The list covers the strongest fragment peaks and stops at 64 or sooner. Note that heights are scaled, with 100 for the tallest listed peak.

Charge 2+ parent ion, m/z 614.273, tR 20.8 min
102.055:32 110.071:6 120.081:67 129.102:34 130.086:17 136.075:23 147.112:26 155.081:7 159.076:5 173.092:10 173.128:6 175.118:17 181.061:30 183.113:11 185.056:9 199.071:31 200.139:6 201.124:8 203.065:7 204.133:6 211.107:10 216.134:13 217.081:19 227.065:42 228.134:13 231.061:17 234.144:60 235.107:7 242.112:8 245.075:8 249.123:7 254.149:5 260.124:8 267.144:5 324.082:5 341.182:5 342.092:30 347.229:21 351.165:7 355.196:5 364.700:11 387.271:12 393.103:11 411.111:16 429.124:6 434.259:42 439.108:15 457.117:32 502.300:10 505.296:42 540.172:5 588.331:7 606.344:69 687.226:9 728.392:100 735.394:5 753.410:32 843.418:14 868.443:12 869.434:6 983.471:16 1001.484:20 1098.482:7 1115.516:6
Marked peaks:
- 147.112: y1 +K
- 234.144: y2 +S
- 347.229: y3 +L
- 434.259: y4 +S
- 505.296: y5 +A
- 606.344: y6 +T
- 753.410: y7 +F
- 868.443: y8 +D
- 983.471: y9 +D
- 1098.482: y10 +D
- 245.075: b2 +ED
- 129.102: y1-H2O
- 130.086: y1-NH3
- 216.134: y2-H2O
- 588.331: y6-H2O
- 735.394: y7-H2O
- 227.065: b2-H2O
- 342.092: b3-H2O
- 457.117: b4-H2O
- 102.055: a1
- 217.081: a2
- 155.081: int TA-H2O
- 159.076: int AS
- 173.092: int TA
- 173.128: int SL-CO
- 183.113: int SL-H2O
- 201.124: int SL
- 203.065: int DD-CO
- 231.061: int DD
- 242.112: int TAS-H2O
- 249.123: int FT
- 260.124: int TAS
- 120.081: imm. F
Top hit: EDDDFTASLSK 99%
Matched intensity: 63%
Bond coverage: 10 of 10
Taxon: Homo sapiens
Observed mass: 1226.531 Da

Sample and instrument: The analysed material came from Homo sapiens. Conditions of this sample: run type: fraction series; material: post-mortem brain tissue; clinical group: dementia; fraction: ERLIC fraction 18. Fragmentation: HCD.